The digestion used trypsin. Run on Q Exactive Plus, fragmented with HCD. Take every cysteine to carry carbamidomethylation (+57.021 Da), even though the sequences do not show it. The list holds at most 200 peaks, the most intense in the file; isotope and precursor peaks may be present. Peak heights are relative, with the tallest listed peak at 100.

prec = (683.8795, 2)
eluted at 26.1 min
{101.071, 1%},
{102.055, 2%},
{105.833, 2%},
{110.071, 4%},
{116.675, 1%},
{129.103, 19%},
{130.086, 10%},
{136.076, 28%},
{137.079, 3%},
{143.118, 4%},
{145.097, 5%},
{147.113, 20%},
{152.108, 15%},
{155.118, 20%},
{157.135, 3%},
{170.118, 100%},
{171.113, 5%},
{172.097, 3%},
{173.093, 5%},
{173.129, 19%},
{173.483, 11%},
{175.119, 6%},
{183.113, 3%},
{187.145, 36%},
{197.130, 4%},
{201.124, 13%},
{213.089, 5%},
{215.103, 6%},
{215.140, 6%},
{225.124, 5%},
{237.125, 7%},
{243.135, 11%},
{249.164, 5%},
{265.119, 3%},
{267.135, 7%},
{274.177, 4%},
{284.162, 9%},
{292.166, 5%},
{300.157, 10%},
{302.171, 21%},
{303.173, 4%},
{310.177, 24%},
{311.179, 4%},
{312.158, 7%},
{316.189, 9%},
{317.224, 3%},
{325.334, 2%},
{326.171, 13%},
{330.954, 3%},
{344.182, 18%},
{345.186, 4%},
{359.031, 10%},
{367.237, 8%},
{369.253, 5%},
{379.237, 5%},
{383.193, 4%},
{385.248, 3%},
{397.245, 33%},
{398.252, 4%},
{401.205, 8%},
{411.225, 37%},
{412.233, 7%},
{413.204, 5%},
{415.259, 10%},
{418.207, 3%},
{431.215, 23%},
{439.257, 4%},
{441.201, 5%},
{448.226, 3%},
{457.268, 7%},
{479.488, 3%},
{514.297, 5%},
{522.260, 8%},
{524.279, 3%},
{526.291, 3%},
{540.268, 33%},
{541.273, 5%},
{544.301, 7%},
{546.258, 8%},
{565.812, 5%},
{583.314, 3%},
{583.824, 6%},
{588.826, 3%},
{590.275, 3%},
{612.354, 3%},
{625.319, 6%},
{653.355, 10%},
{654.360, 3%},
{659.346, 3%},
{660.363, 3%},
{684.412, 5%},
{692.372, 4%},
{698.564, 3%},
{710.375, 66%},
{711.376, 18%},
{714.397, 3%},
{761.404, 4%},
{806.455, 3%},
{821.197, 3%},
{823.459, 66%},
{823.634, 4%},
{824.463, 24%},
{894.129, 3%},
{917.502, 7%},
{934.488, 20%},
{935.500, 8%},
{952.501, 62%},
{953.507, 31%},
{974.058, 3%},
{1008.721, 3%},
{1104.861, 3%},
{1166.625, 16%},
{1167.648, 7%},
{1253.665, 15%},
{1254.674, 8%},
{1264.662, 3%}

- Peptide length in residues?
  Residue count: 11.

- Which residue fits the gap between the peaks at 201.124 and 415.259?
  The observed gap, 214.135, agrees with the residue mass of lysine (K) with hydroxyisobutyrylation, 214.132.

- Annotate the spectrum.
  m/z 147.113: y_1 +K
m/z 310.177: y_2 +Y
m/z 411.225: y_3 +T
m/z 540.268: y_4 +E
m/z 653.355: y_5 +I
m/z 710.375: y_6 +G
m/z 823.459: y_7 +L
m/z 952.501: y_8 +E
m/z 1166.625: y_9 +K(+86.04)
m/z 583.824: y_9++
m/z 1253.665: y_10 +S
m/z 201.124: b_2 +LS
m/z 415.259: b_3 +K(+86.04)
m/z 544.301: b_4 +E
m/z 129.103: y_1-H2O
m/z 130.086: y_1-NH3
m/z 292.166: y_2-H2O
m/z 522.260: y_4-H2O
m/z 934.488: y_8-H2O
m/z 183.113: b_2-H2O
m/z 397.245: b_3-H2O
m/z 526.291: b_4-H2O
m/z 173.129: a_2
m/z 143.118: LG-CO internal
m/z 171.113: LG internal
m/z 215.140: EL-CO internal
m/z 225.124: EL-H2O internal
m/z 237.125: TY-CO internal
m/z 243.135: EL internal
m/z 265.119: TY internal
m/z 274.177: SK(+86.04)-CO internal
m/z 284.162: SK(+86.04)-H2O internal
m/z 300.157: ELG internal
m/z 302.171: SK(+86.04) internal
m/z 316.189: K(+86.04)E-CO internal
m/z 326.171: K(+86.04)E-H2O internal
m/z 344.182: K(+86.04)E internal
m/z 401.205: GIET internal
m/z 413.204: SK(+86.04)E-H2O internal
m/z 431.215: SK(+86.04)E internal
m/z 439.257: K(+86.04)EL-H2O internal
m/z 457.268: K(+86.04)EL internal
m/z 102.055: imm(E)
m/z 136.076: imm(Y)
m/z 137.079: imm(Y) 13C
m/z 303.173: SK(+86.04) internal 13C
m/z 311.179: y_2 13C
m/z 345.186: K(+86.04)E internal 13C
m/z 398.252: b_3-H2O 13C
m/z 541.273: y_4 13C
m/z 654.360: y_5 13C
m/z 711.376: y_6 13C
m/z 824.463: y_7 13C
m/z 953.507: y_8 13C
m/z 1254.674: y_10 13C

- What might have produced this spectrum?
  LSK(+86.04)ELGIETYK
Estimated confidence: 90%

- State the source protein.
  Amine oxidase [flavin-containing] A (Maoa, Q64133), residues 80 to 90.